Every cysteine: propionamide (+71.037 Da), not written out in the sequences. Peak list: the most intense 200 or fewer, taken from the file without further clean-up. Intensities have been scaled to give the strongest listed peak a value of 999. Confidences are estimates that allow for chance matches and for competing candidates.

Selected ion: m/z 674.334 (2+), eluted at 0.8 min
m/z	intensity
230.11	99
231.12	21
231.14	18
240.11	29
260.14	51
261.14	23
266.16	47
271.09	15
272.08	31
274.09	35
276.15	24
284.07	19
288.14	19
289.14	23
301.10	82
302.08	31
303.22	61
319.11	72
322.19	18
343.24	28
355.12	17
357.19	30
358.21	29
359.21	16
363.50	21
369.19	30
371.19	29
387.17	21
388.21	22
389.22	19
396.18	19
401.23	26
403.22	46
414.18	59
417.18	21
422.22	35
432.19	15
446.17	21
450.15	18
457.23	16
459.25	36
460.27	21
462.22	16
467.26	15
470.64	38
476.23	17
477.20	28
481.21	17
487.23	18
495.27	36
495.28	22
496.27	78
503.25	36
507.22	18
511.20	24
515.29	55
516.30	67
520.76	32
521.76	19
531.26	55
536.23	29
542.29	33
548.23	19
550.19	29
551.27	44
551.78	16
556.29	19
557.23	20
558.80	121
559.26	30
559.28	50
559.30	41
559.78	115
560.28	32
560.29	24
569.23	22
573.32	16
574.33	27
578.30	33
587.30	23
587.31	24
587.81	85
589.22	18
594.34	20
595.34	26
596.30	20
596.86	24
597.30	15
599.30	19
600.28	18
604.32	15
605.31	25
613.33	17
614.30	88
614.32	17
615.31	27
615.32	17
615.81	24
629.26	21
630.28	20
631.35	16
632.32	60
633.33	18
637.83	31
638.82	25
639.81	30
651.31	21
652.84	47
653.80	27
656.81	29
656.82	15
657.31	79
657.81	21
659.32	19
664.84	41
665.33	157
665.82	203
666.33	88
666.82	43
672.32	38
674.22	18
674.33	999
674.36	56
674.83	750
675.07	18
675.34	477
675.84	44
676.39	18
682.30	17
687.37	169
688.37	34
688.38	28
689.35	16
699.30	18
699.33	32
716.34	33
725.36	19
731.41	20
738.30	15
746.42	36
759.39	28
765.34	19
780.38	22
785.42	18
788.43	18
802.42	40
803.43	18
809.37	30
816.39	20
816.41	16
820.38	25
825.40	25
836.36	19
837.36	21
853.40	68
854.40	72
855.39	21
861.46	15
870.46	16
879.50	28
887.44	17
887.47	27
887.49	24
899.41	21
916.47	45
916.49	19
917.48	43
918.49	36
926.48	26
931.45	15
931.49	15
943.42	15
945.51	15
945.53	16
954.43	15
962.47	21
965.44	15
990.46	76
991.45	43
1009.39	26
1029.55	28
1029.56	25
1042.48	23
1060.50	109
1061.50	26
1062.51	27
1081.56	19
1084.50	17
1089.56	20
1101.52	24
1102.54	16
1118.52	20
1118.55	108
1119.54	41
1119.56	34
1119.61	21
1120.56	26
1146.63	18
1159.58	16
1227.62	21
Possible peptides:
1. CGSLGNIHHKPGG: 99%
Calculated monoisotopic mass: 1346.6514 Da
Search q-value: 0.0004
From protein: Microtubule-associated protein tau (MAPT, P10636)
Taxon: Homo sapiens
Cleavage: one end was not made by the enzyme
Identified fragments: 230.11 (y(3)) | 231.12 (y(3) isotope) | 301.10 (b(3)-H2O) | 319.11 (b(3)) | 358.21 (y(4)) | 388.21 (internal IHH) | 414.18 (b(4)-H2O) | 422.22 (internal GNIH) | 432.19 (b(4)) | 495.27 (y(5)) | 515.29 (y(10)++) | 516.30 (internal IHHK) | 551.27 (b(10)-NH3++) | 558.80 (y(11)++) | 559.30 (y(11)++ isotope) | 559.78 (b(10)++) | 560.29 (b(10)++ isotope) | 578.30 (y(12)-H2O++) | 587.31 (y(12)++) | 599.30 (b(11)-H2O++) | 632.32 (y(6)) | 665.33 (precursor-H2O++) | 665.82 (precursor-NH3++) | 666.33 (precursor-NH3++ isotope) | 674.33 (precursor++) | 674.83 (precursor++ isotope) | 675.34 (precursor++ 2nd isotope) | 675.84 (precursor++ 3rd isotope) | 699.30 (b(7)-NH3) | 716.34 (b(7)) | 825.40 (a(8)) | 836.36 (b(8)-NH3) | 853.40 (b(8)) | 854.40 (b(8) isotope) | 916.47 (y(9)) | 917.48 (y(9) isotope) | 990.46 (b(9)) | 1029.56 (y(10)) | 1101.52 (b(10)-NH3) | 1118.55 (b(10))

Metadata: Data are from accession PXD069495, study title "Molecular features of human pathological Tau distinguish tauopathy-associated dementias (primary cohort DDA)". Species of origin: Homo sapiens. Sample conditions: material: cerebral cortex; clinical group: Alzheimer disease; extract: sarkosyl-insoluble fraction. Cleaved with trypsin. Spectrometer: timsTOF Pro.